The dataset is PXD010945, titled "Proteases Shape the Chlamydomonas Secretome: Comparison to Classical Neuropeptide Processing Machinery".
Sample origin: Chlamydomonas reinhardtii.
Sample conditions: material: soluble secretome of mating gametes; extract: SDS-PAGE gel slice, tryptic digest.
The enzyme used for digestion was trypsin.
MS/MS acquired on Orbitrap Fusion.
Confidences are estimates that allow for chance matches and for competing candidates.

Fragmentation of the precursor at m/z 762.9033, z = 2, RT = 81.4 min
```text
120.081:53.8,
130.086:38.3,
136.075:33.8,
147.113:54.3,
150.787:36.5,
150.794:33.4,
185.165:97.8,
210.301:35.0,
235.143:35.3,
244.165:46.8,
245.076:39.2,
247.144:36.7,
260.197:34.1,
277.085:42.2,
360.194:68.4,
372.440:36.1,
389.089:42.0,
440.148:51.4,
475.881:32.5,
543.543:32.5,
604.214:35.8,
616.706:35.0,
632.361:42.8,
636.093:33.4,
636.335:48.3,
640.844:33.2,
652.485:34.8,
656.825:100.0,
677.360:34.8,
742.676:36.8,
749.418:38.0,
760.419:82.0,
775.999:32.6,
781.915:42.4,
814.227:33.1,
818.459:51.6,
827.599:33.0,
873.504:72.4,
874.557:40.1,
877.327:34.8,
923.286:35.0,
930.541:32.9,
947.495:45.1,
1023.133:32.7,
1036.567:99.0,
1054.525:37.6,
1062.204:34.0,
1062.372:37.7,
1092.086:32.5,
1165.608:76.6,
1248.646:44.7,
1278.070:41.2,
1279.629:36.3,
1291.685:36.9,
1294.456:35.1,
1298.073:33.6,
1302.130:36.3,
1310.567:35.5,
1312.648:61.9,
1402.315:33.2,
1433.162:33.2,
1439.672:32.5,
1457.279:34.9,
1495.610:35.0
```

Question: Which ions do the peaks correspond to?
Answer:
147.11	y1+
260.20	y2+
632.36	y6+
760.42	y7+
873.50	y8+
1036.57	y9+
1165.61	y10+
1312.65	y11+
656.83	y11++
360.19	b3+
130.09	y1-NH3+
1248.65	y11-CH4SO+
185.17	a2+
440.15	M(+15.99)EY internal
136.08	imm(Y)

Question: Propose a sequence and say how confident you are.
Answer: VIM(+15.99)EYLQSADVIK 99%

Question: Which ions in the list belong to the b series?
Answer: b3.

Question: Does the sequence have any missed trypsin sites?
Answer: The peptide contains none.

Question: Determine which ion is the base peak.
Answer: The ion y11++ accounts for m/z 656.825: the last 11 residues (MEYLQSADVIK), charge 2+.